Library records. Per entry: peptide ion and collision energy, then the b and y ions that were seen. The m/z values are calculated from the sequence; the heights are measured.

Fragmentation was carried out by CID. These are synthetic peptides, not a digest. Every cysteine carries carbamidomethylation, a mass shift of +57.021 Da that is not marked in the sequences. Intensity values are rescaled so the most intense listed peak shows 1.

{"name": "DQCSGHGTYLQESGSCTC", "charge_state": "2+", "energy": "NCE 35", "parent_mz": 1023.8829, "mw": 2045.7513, "peaks": {"404.123": [0.05, "b3"], "440.127": [0.23, "y3"], "491.155": [0.02, "b4"], "527.159": [0.10, "y4"], "548.177": [0.02, "b5"], "584.180": [0.19, "y5"], "624.259": [0.02, "b11^2+"], "671.212": [0.59, "y6"], "685.236": [0.10, "b6"], "732.296": [0.06, "b13^2+"], "742.257": [0.07, "b7"], "750.298": [0.06, "y13^2+"], "778.809": [0.01, "y14^2+"], "800.255": [0.51, "y7"], "804.323": [0.10, "b15^2+"], "822.325": [0.04, "y15^2+"], "843.305": [0.33, "b8"], "884.339": [0.13, "b16^2+"], "928.314": [0.67, "y8"], "934.862": [0.07, "b17^2+"], "966.369": [0.14, "y17^2+"], "1006.368": [1.00, "b9"], "1041.398": [0.25, "y9"], "1119.452": [0.86, "b10"], "1204.461": [0.17, "y10"], "1247.511": [0.67, "b11"], "1305.509": [0.01, "y11"], "1362.530": [0.05, "y12"], "1376.554": [0.55, "b12"], "1463.586": [0.25, "b13"], "1499.589": [0.02, "y13"], "1520.607": [0.11, "b14"], "1556.610": [0.02, "y14"], "1607.639": [0.13, "b15"], "1643.642": [0.04, "y15"], "1767.670": [0.04, "b16"]}}

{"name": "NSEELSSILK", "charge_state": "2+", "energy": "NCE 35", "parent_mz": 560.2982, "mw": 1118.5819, "peaks": {"202.082": [0.42, "b2"], "260.197": [0.23, "y2"], "331.125": [0.30, "b3"], "373.281": [0.10, "y3"], "395.239": [0.04, "y7^2+"], "459.761": [0.13, "y8^2+"], "460.167": [0.78, "b4"], "503.277": [0.41, "y9^2+"], "547.345": [0.89, "y5"], "573.251": [0.19, "b5"], "660.429": [0.86, "y6"], "747.316": [0.03, "b7"], "789.472": [1.00, "y7"], "860.400": [0.12, "b8"], "918.514": [0.93, "y8"], "973.484": [0.15, "b9"], "1005.546": [0.07, "y9"]}}

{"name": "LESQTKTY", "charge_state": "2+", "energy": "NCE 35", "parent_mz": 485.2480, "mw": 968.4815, "peaks": {"182.081": [0.16, "y1"], "243.134": [0.51, "b2"], "283.129": [0.22, "y2"], "330.166": [0.04, "b3"], "364.185": [0.05, "y6^2+"], "394.711": [0.04, "b7^2+"], "411.224": [0.09, "y3"], "458.225": [0.09, "b4"], "512.271": [0.12, "y4"], "559.272": [0.06, "b5"], "640.330": [0.07, "y5"], "687.367": [0.19, "b6"], "727.362": [1.00, "y6"], "788.415": [0.29, "b7"], "856.405": [0.05, "y7"]}}

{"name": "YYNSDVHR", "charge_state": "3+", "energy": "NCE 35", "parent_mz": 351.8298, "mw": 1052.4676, "peaks": {"156.593": [0.10, "y2^2+"], "175.119": [0.09, "y1"], "206.127": [0.54, "y3^2+"], "263.640": [0.03, "y4^2+"], "307.156": [0.16, "y5^2+"], "312.178": [0.24, "y2"], "327.134": [0.21, "b2"], "364.178": [0.80, "y6^2+"], "411.246": [0.14, "y3"], "440.185": [0.04, "b7^2+"], "441.177": [0.04, "b3"], "445.709": [1.00, "y7^2+"], "526.273": [0.09, "y4"], "528.209": [0.03, "b4"], "613.305": [0.07, "y5"], "643.236": [0.13, "b5"]}}

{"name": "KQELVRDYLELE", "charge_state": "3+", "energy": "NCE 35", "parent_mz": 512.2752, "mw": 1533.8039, "peaks": {"148.060": [0.02, "y1"], "261.145": [0.07, "y2"], "573.319": [0.04, "b9^2+"], "637.841": [0.28, "b10^2+"], "694.383": [1.00, "b11^2+"]}}

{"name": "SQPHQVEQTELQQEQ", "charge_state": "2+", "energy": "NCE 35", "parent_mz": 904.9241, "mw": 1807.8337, "peaks": {"276.119": [0.02, "y2"], "404.178": [0.12, "y3"], "450.210": [0.02, "b4"], "532.236": [0.13, "y4"], "578.268": [0.05, "b5"], "582.768": [0.02, "b10^2+"], "639.310": [0.02, "b11^2+"], "645.320": [0.18, "y5"], "677.337": [0.23, "b6"], "703.339": [0.08, "b12^2+"], "767.368": [0.26, "b13^2+"], "774.363": [0.08, "y6"], "797.379": [1.00, "y13^2+"], "806.379": [0.21, "b7"], "831.890": [0.96, "b14^2+"], "875.411": [0.17, "y7"], "934.438": [0.26, "b8"], "1003.469": [0.10, "y8"], "1035.485": [0.20, "b9"], "1132.512": [0.14, "y9"], "1164.528": [0.43, "b10"], "1231.580": [0.04, "y10"], "1277.612": [0.66, "b11"], "1359.639": [0.02, "y11"], "1405.671": [0.54, "b12"], "1533.729": [0.22, "b13"], "1593.750": [0.06, "y13"], "1662.772": [0.03, "b14"]}}

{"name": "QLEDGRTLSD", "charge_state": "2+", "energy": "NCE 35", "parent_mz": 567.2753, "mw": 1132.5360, "peaks": {"221.077": [1.00, "y2"], "242.150": [0.25, "b2"], "324.669": [0.02, "y6^2+"], "334.161": [0.07, "y3"], "371.193": [0.14, "b3"], "382.183": [0.05, "y7^2+"], "400.698": [0.05, "b7^2+"], "435.209": [0.32, "y4"], "446.704": [0.39, "y8^2+"], "457.241": [0.14, "b8^2+"], "486.219": [0.16, "b4"], "500.757": [0.70, "b9^2+"], "503.246": [0.27, "y9^2+"], "543.241": [0.30, "b5"], "591.310": [0.27, "y5"], "648.331": [0.70, "y6"], "699.342": [0.16, "b6"], "763.358": [0.89, "y7"], "800.390": [0.07, "b7"], "892.401": [0.98, "y8"], "913.474": [0.32, "b8"], "1005.485": [0.07, "y9"]}}

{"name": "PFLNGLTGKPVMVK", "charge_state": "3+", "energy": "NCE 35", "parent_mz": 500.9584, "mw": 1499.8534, "peaks": {"147.113": [0.02, "y1"], "245.128": [0.14, "b2"], "246.181": [0.04, "y2"], "287.175": [0.04, "y5^2+"], "351.223": [0.01, "y6^2+"], "358.213": [0.04, "b3"], "377.222": [0.02, "y3"], "379.733": [0.02, "y7^2+"], "430.257": [0.09, "y8^2+"], "472.255": [0.05, "b4"], "476.290": [0.03, "y4"], "486.799": [0.04, "y9^2+"], "513.293": [0.02, "b10^2+"], "515.310": [0.07, "y10^2+"], "529.277": [0.04, "b5"], "562.827": [0.03, "b11^2+"], "572.331": [0.23, "y11^2+"], "573.343": [0.30, "y5"], "628.873": [0.97, "y12^2+"], "642.361": [0.06, "b6"], "677.881": [0.03, "b13^2+"], "701.438": [0.06, "y6"], "702.408": [1.00, "y13^2+"], "743.409": [0.02, "b7"], "758.459": [0.09, "y7"], "800.430": [0.01, "b8"], "859.507": [0.10, "y8"], "928.525": [0.02, "b9"], "1029.613": [0.02, "y10"]}}

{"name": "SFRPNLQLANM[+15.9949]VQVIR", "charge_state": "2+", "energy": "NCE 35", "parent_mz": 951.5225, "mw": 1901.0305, "peaks": {"288.203": [0.08, "y2"], "387.271": [0.11, "y3"], "391.209": [0.84, "b3"], "473.761": [0.05, "y8^2+"], "478.769": [0.05, "b8^2+"], "488.262": [0.08, "b4"], "514.288": [0.08, "b9^2+"], "515.330": [0.19, "y4"], "530.303": [0.05, "y9^2+"], "571.309": [0.05, "b10^2+"], "594.332": [0.11, "y10^2+"], "602.305": [0.24, "b5"], "614.398": [0.35, "y5"], "644.827": [0.14, "b11^2+"], "650.874": [0.11, "y11^2+"], "694.361": [0.19, "b12^2+"], "707.895": [0.05, "y12^2+"], "715.389": [0.32, "b6"], "756.422": [0.32, "y13^2+"], "758.390": [0.22, "b13^2+"], "761.434": [0.27, "y6"], "807.925": [0.27, "b14^2+"], "834.472": [0.27, "y14^2+"], "843.447": [0.38, "b7"], "864.467": [0.22, "b15^2+"], "875.477": [0.24, "y7"], "908.007": [0.81, "y15^2+"], "956.531": [0.14, "b8"], "1027.568": [0.38, "b9"], "1059.598": [0.35, "y9"], "1141.611": [0.27, "b10"], "1187.656": [0.30, "y10"], "1288.647": [0.08, "b11"], "1300.741": [0.19, "y11"], "1387.715": [0.19, "b12"], "1414.783": [0.03, "y12"], "1511.836": [1.00, "y13"], "1515.774": [0.14, "b13"], "1614.842": [0.14, "b14"], "1727.926": [0.59, "b15"]}}

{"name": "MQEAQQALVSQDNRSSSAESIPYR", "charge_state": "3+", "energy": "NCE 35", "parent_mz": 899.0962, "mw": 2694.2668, "peaks": {"260.106": [0.02, "b2"], "389.149": [0.04, "b3"], "435.235": [0.09, "y3"], "460.186": [0.03, "b4"], "548.319": [0.02, "y4"], "588.245": [0.04, "b5"], "626.818": [0.04, "y11^2+"], "635.351": [0.06, "y5"], "683.839": [0.19, "y12^2+"], "716.303": [0.03, "b6"], "741.353": [0.09, "y13^2+"], "764.394": [0.03, "y6"], "787.340": [0.05, "b7"], "800.381": [0.03, "b14^2+"], "805.382": [0.13, "y14^2+"], "835.431": [0.05, "y7"], "843.897": [0.02, "b15^2+"], "848.898": [0.79, "y15^2+"], "887.413": [0.20, "b16^2+"], "922.463": [0.04, "y8"], "954.974": [0.31, "y17^2+"], "966.447": [0.02, "b18^2+"], "990.493": [0.33, "y18^2+"], "999.493": [0.11, "b9"], "1009.495": [0.03, "y9"], "1030.969": [0.05, "b19^2+"], "1054.522": [0.32, "y19^2+"], "1074.485": [0.02, "b20^2+"], "1086.525": [0.02, "b10"], "1096.527": [0.03, "y10"], "1118.551": [0.31, "y20^2+"], "1131.027": [0.06, "b21^2+"], "1154.070": [0.38, "y21^2+"], "1218.591": [1.00, "y22^2+"], "1282.620": [0.05, "y23^2+"], "1329.610": [0.01, "b12"]}}

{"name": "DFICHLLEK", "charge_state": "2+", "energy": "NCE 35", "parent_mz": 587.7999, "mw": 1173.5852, "peaks": {"263.103": [0.29, "b2"], "276.155": [0.08, "y2"], "376.187": [0.10, "b3"], "389.239": [0.16, "y3"], "393.684": [0.03, "b6^2+"], "400.210": [0.08, "y6^2+"], "456.752": [1.00, "y7^2+"], "502.324": [0.14, "y4"], "514.747": [0.01, "b8^2+"], "530.286": [0.76, "y8^2+"], "536.217": [0.04, "b4"], "639.382": [0.38, "y5"], "673.276": [0.09, "b5"], "786.360": [0.21, "b6"], "799.413": [1.00, "y6"], "899.444": [0.24, "b7"], "912.497": [0.41, "y7"], "1028.487": [0.29, "b8"]}}